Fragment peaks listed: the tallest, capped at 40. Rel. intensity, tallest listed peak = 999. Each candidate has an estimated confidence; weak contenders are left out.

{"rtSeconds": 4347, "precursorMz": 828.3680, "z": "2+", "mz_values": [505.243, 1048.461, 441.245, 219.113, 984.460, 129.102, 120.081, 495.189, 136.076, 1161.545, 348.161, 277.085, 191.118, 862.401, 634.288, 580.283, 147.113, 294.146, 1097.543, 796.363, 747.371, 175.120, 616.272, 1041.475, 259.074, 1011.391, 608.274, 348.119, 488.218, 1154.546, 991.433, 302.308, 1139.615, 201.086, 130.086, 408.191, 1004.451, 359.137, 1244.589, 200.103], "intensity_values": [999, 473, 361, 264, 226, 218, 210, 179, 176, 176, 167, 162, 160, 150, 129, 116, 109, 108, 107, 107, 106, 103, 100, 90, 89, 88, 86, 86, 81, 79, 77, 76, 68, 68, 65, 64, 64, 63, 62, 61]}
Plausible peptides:
* FAEM(+15.99)LGEDLEPNM(+15.99)K (0.99)
Formula: C70H110N16O26S2 | Error: -0.2 ppm | Share of listed intensity explained: 83% | Bond coverage: 11 of 13 | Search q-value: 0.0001 | Observed mass: 1654.721 Da | Order not shown by the fragments: F1-A2, E3-M4
Identified fragments: 120.081 (immonium F), 129.102 (y1-H2O), 130.086 (y1-NH3), 147.113 (y1), 191.118 (a2), 201.086 (internal AE), 219.113 (b2), 259.074 (internal EM(+15.99)-H2O), 277.085 (internal EM(+15.99)), 294.146 (y2), 359.137 (internal PNM(+15.99)), 408.191 (y3), 441.245 (y4-CH4SO), 488.218 (y4-NH3), 495.189 (b4), 505.243 (y4), 580.283 (a5), 608.274 (b5), 616.272 (y5-H2O), 634.288 (y5), 747.371 (y6), 796.363 (p-CH4SO²⁺), 862.401 (y7), 984.460 (y9-CH4SO), 991.433 (y8), 1048.461 (y9), 1097.543 (y10-CH4SO), 1161.545 (y10), 1244.589 (y11-CH4SO)

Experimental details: The proteins underwent trypsin digestion.